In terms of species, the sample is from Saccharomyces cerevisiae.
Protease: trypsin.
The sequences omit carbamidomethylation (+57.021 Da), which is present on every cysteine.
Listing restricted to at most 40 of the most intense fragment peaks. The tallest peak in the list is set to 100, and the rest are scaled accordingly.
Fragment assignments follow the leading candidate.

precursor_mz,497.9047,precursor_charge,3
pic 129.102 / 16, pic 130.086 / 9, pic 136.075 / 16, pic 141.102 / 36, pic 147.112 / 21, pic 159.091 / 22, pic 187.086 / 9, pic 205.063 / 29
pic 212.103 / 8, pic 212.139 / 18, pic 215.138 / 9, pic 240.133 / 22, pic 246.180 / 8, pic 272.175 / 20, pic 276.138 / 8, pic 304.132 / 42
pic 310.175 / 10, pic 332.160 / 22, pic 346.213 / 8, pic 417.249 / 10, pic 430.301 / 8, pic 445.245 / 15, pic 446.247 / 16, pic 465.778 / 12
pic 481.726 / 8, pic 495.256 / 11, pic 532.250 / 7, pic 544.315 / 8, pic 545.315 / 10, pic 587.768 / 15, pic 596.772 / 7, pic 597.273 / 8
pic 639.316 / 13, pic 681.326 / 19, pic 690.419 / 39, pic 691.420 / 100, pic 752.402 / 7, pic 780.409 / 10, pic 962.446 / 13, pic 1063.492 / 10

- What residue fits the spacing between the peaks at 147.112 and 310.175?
  The observed gap, 163.063, agrees with the residue mass of tyrosine (Y), 163.063.

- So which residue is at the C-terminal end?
  Lysine, written K.

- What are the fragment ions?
  y1+ at 147.11, y2+ at 310.18, y4+ at 495.26, y8+ at 962.45, y8++ at 481.73, y9+ at 1063.49, y9++ at 532.25, y10++ at 596.77, y1-H2O+ at 129.10, y1-NH3+ at 130.09, y10-H2O++ at 587.77, a2+ at 272.18, imm(Y) at 136.08, imm(W) at 159.09, y10++ 13C at 597.27

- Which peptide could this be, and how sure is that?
  LWETSGHWANYK
Match probability: 99%

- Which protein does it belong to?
  Threonine--tRNA ligase, cytoplasmic (THS1, P04801), residues 389 to 400.